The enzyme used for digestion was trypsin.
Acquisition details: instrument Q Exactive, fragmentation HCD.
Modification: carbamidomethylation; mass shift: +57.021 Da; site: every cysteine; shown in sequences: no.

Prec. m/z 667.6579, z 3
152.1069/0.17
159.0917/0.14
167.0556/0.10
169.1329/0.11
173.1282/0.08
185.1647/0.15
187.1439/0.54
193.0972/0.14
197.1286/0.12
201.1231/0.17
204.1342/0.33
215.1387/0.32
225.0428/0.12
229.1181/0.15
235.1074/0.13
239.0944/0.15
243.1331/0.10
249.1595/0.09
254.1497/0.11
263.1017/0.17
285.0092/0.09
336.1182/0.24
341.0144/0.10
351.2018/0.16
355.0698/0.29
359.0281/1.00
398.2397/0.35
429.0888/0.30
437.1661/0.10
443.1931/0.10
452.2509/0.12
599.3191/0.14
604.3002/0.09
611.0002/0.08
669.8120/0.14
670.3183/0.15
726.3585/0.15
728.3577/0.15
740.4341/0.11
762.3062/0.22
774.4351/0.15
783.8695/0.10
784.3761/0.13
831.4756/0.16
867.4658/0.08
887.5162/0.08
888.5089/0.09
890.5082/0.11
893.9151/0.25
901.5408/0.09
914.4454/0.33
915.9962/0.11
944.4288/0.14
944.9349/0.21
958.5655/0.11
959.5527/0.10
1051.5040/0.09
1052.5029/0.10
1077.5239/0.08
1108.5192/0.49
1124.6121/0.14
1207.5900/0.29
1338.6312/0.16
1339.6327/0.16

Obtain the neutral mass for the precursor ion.
That works out to 1999.952 Da: (m/z − 1.00728) × 3.

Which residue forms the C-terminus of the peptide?
The residue is lysine (K).

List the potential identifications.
{"LTGYDLMVGHWEFTFGK": "high, 99%"}

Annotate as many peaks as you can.
159.0917,imm W
187.1439,a2
197.1286,b2-H2O
204.1342,y2
215.1387,b2
254.1497,b3-H2O
336.1182,internal-GYD
351.2018,y3
437.1661,internal-TGYD
452.2509,y4
599.3191,y5
604.3002,y10++
669.8120,y11++
670.3183,y11++ M+1
726.3585,y12++
728.3577,y6
783.8695,y13++
784.3761,y13++ M+1
893.9151,y15++
914.4454,y7
944.4288,y16++
944.9349,y16++ M+1
1051.5040,y8
1052.5029,y8 M+1
1108.5192,y9
1207.5900,y10
1338.6312,y11
1339.6327,y11 M+1

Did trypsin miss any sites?
Count: 0.